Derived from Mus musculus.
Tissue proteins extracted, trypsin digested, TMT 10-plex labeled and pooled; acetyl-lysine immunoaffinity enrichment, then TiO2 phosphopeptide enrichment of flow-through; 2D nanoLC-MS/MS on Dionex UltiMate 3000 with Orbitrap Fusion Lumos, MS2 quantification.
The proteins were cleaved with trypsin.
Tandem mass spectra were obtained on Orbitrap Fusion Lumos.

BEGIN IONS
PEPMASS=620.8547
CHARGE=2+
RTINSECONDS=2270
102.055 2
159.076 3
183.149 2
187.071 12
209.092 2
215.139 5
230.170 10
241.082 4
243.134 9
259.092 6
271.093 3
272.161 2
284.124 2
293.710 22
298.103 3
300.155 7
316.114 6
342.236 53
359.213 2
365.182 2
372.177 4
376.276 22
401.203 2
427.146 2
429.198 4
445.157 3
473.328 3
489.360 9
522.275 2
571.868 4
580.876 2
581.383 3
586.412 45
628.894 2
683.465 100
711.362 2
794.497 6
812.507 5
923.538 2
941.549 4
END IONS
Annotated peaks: 376.276 = y1 +K[+229.1629] | 489.360 = y2 +L | 586.412 = y3 +P | 683.465 = y4 +P | 342.236 = y4++ | 812.507 = y5 +E | 941.549 = y6 +E | 187.071 = b2 +GE | 300.155 = b3 +I | 429.198 = b4 +E | 794.497 = y5-H2O | 923.538 = y6-H2O | 159.076 = a2 | 272.161 = a3 | 401.203 = a4 | 215.139 = int. EI-CO | 241.082 = int. EE-H2O | 243.134 = int. EI | 259.092 = int. EE | 372.177 = int. EIE | 102.055 = immonium E | 230.170 = whole tag
Call: GEIEEPPLK[+229.1629]
ID confidence: almost certain
Modified residues: a TMT 6/10/11-plex tag on K9
Elemental formula: C53[13C]4H94N11[15N]O18
Calculated mass: 1239.6914 Da
Error: +2.8 ppm
Bond coverage: 7 of 8
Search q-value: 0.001
Taxon: Mus musculus
Measured neutral mass: 1239.695 Da